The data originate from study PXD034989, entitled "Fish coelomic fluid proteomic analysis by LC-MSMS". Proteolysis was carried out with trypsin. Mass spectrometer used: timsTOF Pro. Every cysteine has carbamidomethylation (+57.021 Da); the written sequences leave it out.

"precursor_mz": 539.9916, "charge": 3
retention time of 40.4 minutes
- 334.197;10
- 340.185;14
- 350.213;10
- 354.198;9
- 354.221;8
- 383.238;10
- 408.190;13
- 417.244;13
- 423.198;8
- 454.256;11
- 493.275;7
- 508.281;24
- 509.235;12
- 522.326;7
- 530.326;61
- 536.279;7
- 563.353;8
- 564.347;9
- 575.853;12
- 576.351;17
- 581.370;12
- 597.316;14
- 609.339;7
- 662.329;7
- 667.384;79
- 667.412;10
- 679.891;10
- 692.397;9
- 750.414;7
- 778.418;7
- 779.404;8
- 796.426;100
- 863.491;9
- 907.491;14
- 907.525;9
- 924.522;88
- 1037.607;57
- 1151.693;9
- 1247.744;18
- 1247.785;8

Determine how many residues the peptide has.
13 residues long.

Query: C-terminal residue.
Arginine [R].

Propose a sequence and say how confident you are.
KLEPLIKEHIELR (confident)

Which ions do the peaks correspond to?
y5++: 334.197
internal LEP: 340.185
b3-NH3: 354.198
y3: 417.244
y7-NH3++: 454.256
internal HIEL: 493.275
internal EHIE: 509.235
y4: 530.326
b5-H2O: 563.353
y9++: 575.853
y9++ iso1: 576.351
b5: 581.370
y5: 667.384
y11-H2O++: 679.891
y6-H2O: 778.418
y6-NH3: 779.404
y6: 796.426
y7-NH3: 907.491
y7: 924.522
y8: 1037.607
y10: 1247.744

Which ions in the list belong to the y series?
y3, y4, y5, y6, y7, y8, y9 and y10.

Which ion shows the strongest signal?
At m/z 796.426: y6, corresponding to the last 6 residues (EHIELR), charge 1+.